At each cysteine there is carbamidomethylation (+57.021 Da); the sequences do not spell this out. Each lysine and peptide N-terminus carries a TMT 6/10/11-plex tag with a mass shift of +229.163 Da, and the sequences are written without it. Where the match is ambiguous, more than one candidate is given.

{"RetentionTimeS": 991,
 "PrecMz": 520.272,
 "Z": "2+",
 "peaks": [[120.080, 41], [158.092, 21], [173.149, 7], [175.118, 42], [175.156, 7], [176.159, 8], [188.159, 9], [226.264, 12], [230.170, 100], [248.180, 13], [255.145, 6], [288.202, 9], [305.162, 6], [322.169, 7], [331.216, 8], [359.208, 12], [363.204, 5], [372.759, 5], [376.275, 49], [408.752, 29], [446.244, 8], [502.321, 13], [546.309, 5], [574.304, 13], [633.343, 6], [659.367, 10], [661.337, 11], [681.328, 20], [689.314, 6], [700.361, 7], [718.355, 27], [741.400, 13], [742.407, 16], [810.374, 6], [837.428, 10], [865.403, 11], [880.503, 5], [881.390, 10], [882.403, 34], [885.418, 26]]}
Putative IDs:
  ESQSGFR (prob. 0.99)
Modifications: only the fixed ones
Share of listed intensity explained: 49%
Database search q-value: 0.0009
Source protein: Probable E3 ubiquitin-protein ligase HECTD4 (HECTD4, Q9Y4D8)
Position in protein: 2599-2605
Species: Homo sapiens
Precursor neutral mass: 1038.529 Da
Assigned peaks: whole tag at 230.170, y1 at 175.118, immonium F at 120.080, b5 at 718.355, y1-NH3 at 158.092, y6 at 681.328, b3 at 574.304, b1 at 359.208, b4 at 661.337, b2 at 446.244, a1 at 331.216, y2-NH3 at 305.162, a4 at 633.343, a3 at 546.309

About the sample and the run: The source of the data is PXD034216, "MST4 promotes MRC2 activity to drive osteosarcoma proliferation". Species of origin: Homo sapiens. Sample details: strain: SaOS-2; material: osteosarcoma cells; tmt mix: MST4 overexpression and empty vector control, three replicates each. Digestion enzyme: trypsin. MS instrument: Orbitrap Fusion | fragmentation: HCD.